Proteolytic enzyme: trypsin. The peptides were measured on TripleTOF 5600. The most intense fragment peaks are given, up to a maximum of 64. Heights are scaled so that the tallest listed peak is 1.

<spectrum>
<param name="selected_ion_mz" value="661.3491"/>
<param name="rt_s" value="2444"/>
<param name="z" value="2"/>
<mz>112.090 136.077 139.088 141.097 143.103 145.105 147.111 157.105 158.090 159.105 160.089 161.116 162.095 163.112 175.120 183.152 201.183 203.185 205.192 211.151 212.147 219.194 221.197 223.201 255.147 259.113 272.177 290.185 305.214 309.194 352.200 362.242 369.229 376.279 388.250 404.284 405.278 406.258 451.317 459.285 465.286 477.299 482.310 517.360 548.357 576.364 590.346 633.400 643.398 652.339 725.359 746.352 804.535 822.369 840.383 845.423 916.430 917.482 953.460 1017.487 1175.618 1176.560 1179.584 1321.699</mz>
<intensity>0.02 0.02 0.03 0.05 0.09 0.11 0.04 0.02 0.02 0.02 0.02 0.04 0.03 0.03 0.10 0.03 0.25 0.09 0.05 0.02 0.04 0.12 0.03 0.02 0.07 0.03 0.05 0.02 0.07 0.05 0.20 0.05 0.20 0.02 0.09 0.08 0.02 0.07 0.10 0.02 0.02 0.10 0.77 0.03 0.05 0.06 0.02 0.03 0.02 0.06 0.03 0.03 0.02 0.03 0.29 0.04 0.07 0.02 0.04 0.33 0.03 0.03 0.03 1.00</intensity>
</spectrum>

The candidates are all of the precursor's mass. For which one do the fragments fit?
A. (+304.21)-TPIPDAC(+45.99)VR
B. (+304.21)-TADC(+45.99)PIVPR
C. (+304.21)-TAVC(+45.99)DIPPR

C, sequence (+304.21)-TAVC(+45.99)DIPPR. Looking at matched b and y ions, we get 3 for A, 4 for B and 10 for C.

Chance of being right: 99%
Matched peaks:
mz,ion
482.31,y4
840.38,b5
352.20,y3-NH3
369.23,y3
175.12,y1
477.30,b2
916.43,y8
305.21,cleaved tag
255.15,y2-NH3
406.26,b1
652.34,parent-H2O^2+
576.36,b3
953.46,b6
822.37,b5-H2O
725.36,b4
158.09,y1-NH3
465.29,y4-NH3
459.29,b2-H2O